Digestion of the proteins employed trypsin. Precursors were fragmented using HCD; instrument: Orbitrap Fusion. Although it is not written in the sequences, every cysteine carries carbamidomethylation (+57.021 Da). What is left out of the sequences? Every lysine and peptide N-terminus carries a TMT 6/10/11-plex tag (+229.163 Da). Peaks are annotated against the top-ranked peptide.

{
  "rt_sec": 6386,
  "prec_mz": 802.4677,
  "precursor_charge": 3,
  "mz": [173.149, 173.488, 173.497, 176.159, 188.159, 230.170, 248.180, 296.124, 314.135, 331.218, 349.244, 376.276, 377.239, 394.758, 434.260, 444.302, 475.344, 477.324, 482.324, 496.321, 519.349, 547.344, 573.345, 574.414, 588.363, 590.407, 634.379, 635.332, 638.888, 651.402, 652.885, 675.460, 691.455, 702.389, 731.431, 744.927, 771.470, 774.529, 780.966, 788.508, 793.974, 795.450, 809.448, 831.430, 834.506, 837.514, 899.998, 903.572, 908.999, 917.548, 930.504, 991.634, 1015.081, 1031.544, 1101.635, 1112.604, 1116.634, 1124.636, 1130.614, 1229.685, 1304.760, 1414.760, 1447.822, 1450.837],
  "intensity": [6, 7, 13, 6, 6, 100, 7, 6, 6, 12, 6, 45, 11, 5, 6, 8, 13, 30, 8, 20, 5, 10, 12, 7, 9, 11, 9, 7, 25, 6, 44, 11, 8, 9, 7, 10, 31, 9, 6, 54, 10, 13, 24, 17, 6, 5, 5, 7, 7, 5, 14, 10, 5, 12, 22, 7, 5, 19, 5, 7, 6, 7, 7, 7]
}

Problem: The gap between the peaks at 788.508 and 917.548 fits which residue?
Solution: The observed gap, 129.040, agrees with the residue mass of glutamate (E), 129.043.

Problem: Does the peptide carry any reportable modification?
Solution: No modifications to list.

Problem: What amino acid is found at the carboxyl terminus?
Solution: K, lysine.

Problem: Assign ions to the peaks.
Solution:
ion	m/z
tag ion	230.17
y5	788.51
y1	376.28
b8++	652.89
y2	477.32
b11++	809.45
y8	1101.64
b5++	496.32
y3	590.41
b1	377.24
b3	547.34
b10++	744.93
b5	991.63
b4	634.38
b7++	588.36
y4	691.46
y11	1414.76
b2	434.26
internal-PSE-H2O	296.12
a1	349.24
internal-PSE	314.14
b8	1304.76
a3	519.35
y15++	1015.08
y6	917.55
y5++	394.76

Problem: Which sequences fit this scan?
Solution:
  FGLSKPSEPSEPTITK	99%
Looks chimeric with: TLEEEVTVVK [z=2] - b2 444.30, y2 475.34, b3 573.35, y3 574.41, y4 675.46, b4 702.39, y5 774.53, b5 831.43, y6 903.57, b6 930.50, b7 1031.54, b8 1130.61, b9 1229.69